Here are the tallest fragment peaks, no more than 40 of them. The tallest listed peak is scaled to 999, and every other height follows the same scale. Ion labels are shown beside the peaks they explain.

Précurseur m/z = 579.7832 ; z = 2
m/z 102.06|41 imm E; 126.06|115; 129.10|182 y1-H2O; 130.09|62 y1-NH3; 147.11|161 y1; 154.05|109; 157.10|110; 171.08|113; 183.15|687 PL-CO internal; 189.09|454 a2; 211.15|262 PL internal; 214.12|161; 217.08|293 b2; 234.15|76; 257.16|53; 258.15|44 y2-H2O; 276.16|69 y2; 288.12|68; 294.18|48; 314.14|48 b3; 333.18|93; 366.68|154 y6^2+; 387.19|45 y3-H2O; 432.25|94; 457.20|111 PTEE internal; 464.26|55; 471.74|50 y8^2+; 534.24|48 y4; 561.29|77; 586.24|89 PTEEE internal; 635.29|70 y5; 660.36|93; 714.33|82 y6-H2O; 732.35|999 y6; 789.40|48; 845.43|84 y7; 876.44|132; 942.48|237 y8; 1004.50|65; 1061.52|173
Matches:
#1 SEPLPTEEEK, probability 0.99
Modified residues: none
Molecular formula: C49H79N11O21
Precursor mass error: +5.7 ppm
Matched intensity: 72%
Cleavages seen: 7 of 9
Neutral mass: 1157.552 Da
Order taken from the database: S1-E2

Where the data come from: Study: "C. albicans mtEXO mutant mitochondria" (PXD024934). Sample source (organism): Candida albicans. Digestion was done with trypsin. Instrument: LTQ Orbitrap Elite (fragmentation by HCD).